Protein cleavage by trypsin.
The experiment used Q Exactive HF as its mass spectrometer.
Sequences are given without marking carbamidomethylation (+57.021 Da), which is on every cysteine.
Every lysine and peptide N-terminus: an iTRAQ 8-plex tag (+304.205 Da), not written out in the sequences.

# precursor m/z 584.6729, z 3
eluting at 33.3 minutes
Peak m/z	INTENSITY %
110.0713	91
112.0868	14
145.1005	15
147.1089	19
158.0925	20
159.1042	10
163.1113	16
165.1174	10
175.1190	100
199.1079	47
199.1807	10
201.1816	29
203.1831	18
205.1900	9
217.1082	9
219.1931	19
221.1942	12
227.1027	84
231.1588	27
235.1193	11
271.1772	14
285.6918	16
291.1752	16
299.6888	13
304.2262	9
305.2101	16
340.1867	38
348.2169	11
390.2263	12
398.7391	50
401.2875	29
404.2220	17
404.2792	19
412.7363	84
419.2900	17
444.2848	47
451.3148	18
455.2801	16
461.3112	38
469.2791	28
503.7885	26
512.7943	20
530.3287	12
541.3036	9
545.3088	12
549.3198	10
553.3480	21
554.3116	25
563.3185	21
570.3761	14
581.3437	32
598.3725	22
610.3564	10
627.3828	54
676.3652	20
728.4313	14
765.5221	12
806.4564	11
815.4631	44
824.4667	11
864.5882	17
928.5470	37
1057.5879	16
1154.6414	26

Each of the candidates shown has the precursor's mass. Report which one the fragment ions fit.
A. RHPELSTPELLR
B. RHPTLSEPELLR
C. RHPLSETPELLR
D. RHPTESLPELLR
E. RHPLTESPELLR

A (RHPELSTPELLR).

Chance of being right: 0.99
Peak assignments: y1 at 175.1190, y3 at 401.2875, y4 at 530.3287, y5 at 627.3828, y6 at 728.4313, y7 at 815.4631, y8 at 928.5470, y9 at 1057.5879, y10 at 1154.6414, b1 at 461.3112, b1²⁺ at 231.1588, b2 at 598.3725, b2²⁺ at 299.6888, b3²⁺ at 348.2169, b4 at 824.4667, b4²⁺ at 412.7363, b5²⁺ at 469.2791, b6²⁺ at 512.7943, b7²⁺ at 563.3185, b9²⁺ at 676.3652, y1-NH3 at 158.0925, y2-NH3 at 271.1772, y5-NH3 at 610.3564, b2-NH3 at 581.3437, b2-NH3²⁺ at 291.1752, b4-H2O at 806.4564, b4-NH3²⁺ at 404.2220, b6-H2O²⁺ at 503.7885, b7-H2O²⁺ at 554.3116, a2 at 570.3761, internal-TP at 199.1079, internal-PE at 227.1027, internal-HP at 235.1193, internal-PEL at 340.1867, immonium H at 110.0713, immonium R-NH3 at 112.0868, intact tag at 305.2101